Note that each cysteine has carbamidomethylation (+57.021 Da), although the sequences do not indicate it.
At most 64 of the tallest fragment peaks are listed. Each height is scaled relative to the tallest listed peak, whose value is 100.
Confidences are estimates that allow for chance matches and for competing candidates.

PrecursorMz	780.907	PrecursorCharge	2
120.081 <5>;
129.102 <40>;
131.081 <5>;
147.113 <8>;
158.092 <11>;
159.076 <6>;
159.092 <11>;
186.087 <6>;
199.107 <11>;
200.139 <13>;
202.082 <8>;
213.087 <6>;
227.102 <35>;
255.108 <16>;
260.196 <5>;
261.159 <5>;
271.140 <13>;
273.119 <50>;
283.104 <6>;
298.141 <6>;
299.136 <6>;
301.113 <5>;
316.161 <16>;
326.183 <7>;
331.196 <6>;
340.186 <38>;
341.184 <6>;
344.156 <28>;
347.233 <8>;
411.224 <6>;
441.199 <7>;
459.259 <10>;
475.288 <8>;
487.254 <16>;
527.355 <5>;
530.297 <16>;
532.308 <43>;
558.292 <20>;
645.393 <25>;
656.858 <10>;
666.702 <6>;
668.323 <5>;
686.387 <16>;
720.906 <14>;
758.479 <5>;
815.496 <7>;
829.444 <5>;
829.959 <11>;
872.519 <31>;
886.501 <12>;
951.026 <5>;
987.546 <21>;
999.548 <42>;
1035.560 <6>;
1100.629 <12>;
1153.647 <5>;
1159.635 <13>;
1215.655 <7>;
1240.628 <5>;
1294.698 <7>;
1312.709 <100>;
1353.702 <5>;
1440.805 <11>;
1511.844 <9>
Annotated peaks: 147.113 [y1+ +K], 331.196 [y3+ +PS], 1159.635 [y10+], 271.140 [b3+ +VGN], 129.102 [a2+]
Assignment: VGNMPLYQVLDPSK, 90%
PTMs: none; Elemental formula: C70H113N17O21S; Backbone bonds with an ion: 4 of 13; Order taken from the database: V1-N3, P5-D11, P12-S13
Another precursor seems to contribute: ASNAPELFAKPDIDGGLIGGASLK (3+, m/z 781.08): 159.076 [b2+], 260.196 [y2+], 273.119 [b3+], 344.156 [b4+], 475.288 [y5+], 532.308 [y6+], 645.393 [y7+], 758.479 [y8+], 815.496 [y9+], 872.519 [y10+], 987.546 [y11+], 1100.629 [y12+], 1215.655 [y13+], 1312.709 [y14+], 1440.805 [y15+], 1511.844 [y16+]

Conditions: Source species: Segatella baroniae B14. Experimental condition: strain: B14; material: cells; medium: M2-B. Protease: trypsin. Spectra were recorded on Q Exactive HF using HCD fragmentation.